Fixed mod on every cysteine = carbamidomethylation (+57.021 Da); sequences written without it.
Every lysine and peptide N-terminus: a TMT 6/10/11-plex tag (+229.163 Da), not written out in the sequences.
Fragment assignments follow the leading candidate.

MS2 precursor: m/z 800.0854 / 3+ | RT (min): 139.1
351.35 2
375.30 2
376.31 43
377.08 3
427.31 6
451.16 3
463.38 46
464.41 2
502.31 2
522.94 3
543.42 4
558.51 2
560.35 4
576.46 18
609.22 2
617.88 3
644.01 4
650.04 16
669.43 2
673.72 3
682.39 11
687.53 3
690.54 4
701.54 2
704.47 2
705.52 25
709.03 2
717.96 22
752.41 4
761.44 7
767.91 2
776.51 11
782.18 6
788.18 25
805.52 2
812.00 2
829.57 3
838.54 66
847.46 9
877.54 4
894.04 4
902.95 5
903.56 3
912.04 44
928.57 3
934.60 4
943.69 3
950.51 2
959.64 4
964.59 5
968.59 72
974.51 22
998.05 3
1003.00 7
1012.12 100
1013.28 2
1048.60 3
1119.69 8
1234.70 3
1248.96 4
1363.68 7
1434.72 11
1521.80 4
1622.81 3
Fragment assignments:
376.31 → y(1)
463.38 → y(2)
464.41 → y(2) iso1
543.42 → b(3)
558.51 → y(3)-H2O
576.46 → y(3)
617.88 → b(9) 2+
682.39 → b(10) 2+
687.53 → y(4)-H2O
690.54 → b(4)
705.52 → y(4)
709.03 → b(11)-H2O 2+
717.96 → b(11) 2+
752.41 → b(12)-H2O 2+
761.44 → b(12) 2+
776.51 → y(5)
805.52 → b(5)
812.00 → b(13) 2+
838.54 → b(14)-H2O 2+
847.46 → b(14) 2+
877.54 → y(6)
902.95 → b(15)-H2O 2+
912.04 → b(15) 2+
928.57 → y(15) 2+
934.60 → b(6)
959.64 → b(16)-H2O 2+
964.59 → y(7)
968.59 → b(16) 2+
1003.00 → b(17)-H2O 2+
1012.12 → b(17) 2+
1048.60 → b(7)
1119.69 → b(8)
1234.70 → b(9)
1363.68 → b(10)
1434.72 → b(11)
1521.80 → b(12)
1622.81 → b(13)
Possible peptides:
1. ITVFDENADEASTAELSK, 0.99
Precursor error: +1.1 ppm
Share of listed intensity explained: 81%
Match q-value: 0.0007
From protein: Mitotic checkpoint serine/threonine-protein kinase BUB1 beta (BUB1B, O60566)

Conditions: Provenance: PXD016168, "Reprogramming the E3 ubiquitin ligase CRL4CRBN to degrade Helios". Species sampled: Homo sapiens. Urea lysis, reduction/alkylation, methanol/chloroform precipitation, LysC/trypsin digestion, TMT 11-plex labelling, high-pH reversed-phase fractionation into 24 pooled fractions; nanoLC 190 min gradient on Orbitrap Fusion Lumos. The sample: run type: fraction series; strain: Jurkat; material: cells; health: T-cell acute lymphoblastic leukemia cell line; time: 4 hours; tmt channels: vehicle (DMSO) x3, ALV1 1 µM, ALV2 1 µM; fraction: 15. Proteolysis: trypsin. Measured on Orbitrap Fusion Lumos (CID). Fragment masses are of low resolution, good to about 0.5 m/z.